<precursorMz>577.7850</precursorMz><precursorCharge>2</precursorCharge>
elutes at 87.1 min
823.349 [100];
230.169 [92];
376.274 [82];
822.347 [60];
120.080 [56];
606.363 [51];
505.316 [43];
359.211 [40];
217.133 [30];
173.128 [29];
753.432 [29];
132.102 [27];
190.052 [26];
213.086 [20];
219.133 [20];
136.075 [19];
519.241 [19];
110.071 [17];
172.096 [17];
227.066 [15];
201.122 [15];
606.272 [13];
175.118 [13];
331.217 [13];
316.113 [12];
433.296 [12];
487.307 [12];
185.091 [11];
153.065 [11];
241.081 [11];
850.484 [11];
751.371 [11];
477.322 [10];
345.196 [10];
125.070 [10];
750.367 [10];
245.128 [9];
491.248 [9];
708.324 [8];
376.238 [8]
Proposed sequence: [Acetyl]-M[Oxidation]DPFTEK[TMT6plex], 99%
Formula: C48[13C]4H80N9[15N]O17S
Theoretical neutral mass: 1153.5528 Da
Share of listed intensity explained: 41%
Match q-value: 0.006
Observed mass: 1153.555 Da
Residues the ladder does not order: none
Annotated peaks: [(376.274, "y1"), (505.316, "y2"), (606.363, "y3"), (753.432, "y4"), (850.484, "y5"), (190.052, "b1"), (487.307, "y2-H2O"), (241.081, "b2-CH4SO"), (120.080, "imm. F"), (230.169, "cleaved tag")]

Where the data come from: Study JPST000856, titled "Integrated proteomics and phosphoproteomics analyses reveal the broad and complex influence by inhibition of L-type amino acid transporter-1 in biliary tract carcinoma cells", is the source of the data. The sample material stems from Homo sapiens. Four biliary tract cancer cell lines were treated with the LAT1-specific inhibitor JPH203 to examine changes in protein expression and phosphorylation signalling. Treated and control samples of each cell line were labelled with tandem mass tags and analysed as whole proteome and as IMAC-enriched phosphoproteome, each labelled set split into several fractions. Sample details: strain: KKU-055; material: biliary tract cancer cells; extract: whole proteome. Cleaved with trypsin. The instrument was Q Exactive.